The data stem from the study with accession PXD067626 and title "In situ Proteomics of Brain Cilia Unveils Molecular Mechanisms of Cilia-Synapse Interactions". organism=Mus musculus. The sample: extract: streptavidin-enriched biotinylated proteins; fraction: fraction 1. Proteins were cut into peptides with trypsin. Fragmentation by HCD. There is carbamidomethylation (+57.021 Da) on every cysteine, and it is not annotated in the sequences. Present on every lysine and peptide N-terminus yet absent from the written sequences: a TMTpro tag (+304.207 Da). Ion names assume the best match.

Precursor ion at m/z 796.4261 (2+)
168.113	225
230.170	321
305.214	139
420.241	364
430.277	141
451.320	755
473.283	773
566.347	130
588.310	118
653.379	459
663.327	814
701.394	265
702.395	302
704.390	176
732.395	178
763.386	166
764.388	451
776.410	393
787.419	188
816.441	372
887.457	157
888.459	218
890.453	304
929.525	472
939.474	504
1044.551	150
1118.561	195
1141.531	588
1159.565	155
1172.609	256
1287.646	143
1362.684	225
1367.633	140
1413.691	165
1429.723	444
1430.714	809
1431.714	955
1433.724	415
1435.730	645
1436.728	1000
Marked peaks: 451.320 y1; 566.347 y2; 653.379 y3; 816.441 y4; 929.525 y5; 1044.551 y6; 1172.609 y7; 420.241 b1; 663.327 b3; 776.410 b4; 939.474 b5; 1141.531 b7; 787.419 parent-18^2; 305.214 whole tag
Best match: DQDLYSDK
Conf.: confident, 99%
Intensity explained: 38%
Source protein: Oxysterol-binding protein-related protein 8 (Osbpl8, B9EJ86)
Location: 323-330
Observed mass: 1590.838 Da